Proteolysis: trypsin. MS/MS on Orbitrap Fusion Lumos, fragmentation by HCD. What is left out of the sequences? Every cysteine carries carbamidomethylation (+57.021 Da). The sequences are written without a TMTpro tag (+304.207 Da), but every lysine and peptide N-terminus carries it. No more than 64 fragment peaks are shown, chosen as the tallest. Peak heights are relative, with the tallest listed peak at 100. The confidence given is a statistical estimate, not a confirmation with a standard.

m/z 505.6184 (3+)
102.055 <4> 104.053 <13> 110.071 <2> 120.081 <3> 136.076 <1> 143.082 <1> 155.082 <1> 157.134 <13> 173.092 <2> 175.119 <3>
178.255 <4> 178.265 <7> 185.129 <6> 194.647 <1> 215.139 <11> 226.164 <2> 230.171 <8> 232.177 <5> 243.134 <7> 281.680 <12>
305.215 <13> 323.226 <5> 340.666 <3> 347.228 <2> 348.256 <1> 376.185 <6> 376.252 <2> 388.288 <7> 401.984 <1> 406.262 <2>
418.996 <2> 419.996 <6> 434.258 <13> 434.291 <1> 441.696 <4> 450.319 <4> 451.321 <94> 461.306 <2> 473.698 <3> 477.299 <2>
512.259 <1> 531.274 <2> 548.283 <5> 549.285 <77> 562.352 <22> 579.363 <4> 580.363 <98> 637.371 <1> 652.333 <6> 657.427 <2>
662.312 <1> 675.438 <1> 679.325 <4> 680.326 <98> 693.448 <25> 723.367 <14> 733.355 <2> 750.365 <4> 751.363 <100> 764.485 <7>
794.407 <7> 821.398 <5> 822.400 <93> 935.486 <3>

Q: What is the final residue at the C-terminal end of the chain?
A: Lysine, written K.

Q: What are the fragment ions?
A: 451.32 y1, 226.16 y1++, 580.36 y2, 693.45 y3, 347.23 y3++, 764.49 y4, 434.26 b1, 549.29 b2, 680.33 b3, 751.36 b4, 822.40 b5, 935.49 b6, 434.29 y1-NH3, 562.35 y2-H2O, 281.68 y2-H2O++, 675.44 y3-H2O, 531.27 b2-H2O, 662.31 b3-H2O, 733.36 b4-H2O, 406.26 a1, 652.33 a3, 723.37 a4, 794.41 a5, 143.08 int(AA), 157.13 int(AL-CO), 185.13 int(AL), 215.14 int(LE-CO), 243.13 int(LE), 102.06 Imm-E, 104.05 Imm-M, 305.22 tag ion

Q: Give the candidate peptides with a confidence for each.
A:
#1 EDMAALEK (very strong)

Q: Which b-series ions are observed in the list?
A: b1, b2, b3, b4, b5 and b6.

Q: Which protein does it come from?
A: Tubulin alpha-1A chain (Tuba1a, P68369), residues 423 to 430; it is shared, with other genes numbering 4.

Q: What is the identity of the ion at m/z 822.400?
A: m/z 822.400: b5, the first 5 residues (EDMAA), charge 1+.